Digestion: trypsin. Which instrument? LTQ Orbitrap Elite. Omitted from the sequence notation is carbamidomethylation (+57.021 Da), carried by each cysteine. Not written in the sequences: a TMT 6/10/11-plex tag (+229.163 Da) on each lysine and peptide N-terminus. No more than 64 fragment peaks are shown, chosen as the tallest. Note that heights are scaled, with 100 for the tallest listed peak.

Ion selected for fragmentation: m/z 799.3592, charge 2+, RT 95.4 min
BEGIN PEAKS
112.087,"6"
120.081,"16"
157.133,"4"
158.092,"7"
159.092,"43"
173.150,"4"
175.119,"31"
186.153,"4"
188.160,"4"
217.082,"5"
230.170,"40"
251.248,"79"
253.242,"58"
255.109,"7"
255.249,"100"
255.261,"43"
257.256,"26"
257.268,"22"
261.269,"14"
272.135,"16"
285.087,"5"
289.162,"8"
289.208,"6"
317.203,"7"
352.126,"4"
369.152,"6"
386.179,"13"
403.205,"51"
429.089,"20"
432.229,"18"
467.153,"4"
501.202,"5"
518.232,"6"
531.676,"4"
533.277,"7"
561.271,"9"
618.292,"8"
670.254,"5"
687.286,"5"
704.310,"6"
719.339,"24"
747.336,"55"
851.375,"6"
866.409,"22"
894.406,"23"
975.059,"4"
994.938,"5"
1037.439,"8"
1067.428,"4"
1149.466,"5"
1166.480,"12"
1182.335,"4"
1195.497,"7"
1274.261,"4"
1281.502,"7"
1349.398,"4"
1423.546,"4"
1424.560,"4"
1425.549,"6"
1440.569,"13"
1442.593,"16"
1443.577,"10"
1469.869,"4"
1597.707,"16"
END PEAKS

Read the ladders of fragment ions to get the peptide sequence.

The precursor ion (m/z 799.3592, charge 2+) has a neutral mass of 1596.704 Da.

y ladder, read from the C-terminal end, beginning with water plus a proton (19.018):
y1 175.119: +156.101 = R
y2 289.162: +114.043 = N
y3 403.205: +114.043 = N
y4 518.232: +115.027 = D
y5 704.310: +186.078 = W
y6 851.375: +147.065 = F
y(n) 1037.439: +186.064 = a gap (could be W, or A + D, or E + G, in either order)
y(n) 1166.480: +129.041 = E
y(n) 1281.502: +115.022 = D
From the last y ion to the intact peptide (MH+): 316.21 = S with the terminal +229.16

Beginning at a proton (1.007), read the b ions from the N-terminus:
b1 317.203: +316.196 = S with the terminal +229.16
b2 432.229: +115.026 = D
b3 561.271: +129.042 = E
b4 618.292: +57.021 = G
b5 747.336: +129.044 = E
b6 894.406: +147.070 = F
b8 1195.497: +301.091 = a gap (could be D + W, in either order)
Last b ion to MH+ minus water: 384.20 = residues not identified by this step

Match = SDEGEFWDNNR, mass (calc.) = 1596.701 Da.

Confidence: very high, 99%
Peaks accounted for: 112.09 (imm. R-17); 120.08 (imm. F); 158.09 (y1-17); 159.09 (imm. W); 175.12 (y1); 230.17 (tag ion); 272.14 (y2-17); 289.16 (y2); 289.21 (a1); 317.20 (b1); 386.18 (y3-17); 403.21 (y3); 432.23 (b2); 501.20 (y4-17); 518.23 (y4); 533.28 (a3); 561.27 (b3); 618.29 (b4); 687.29 (y5-17); 704.31 (y5); 719.34 (a5); 747.34 (b5); 851.38 (y6); 866.41 (a6); 894.41 (b6); 1037.44 (y8); 1149.47 (y9-17); 1166.48 (y9); 1195.50 (b8); 1281.50 (y10); 1597.71 (p)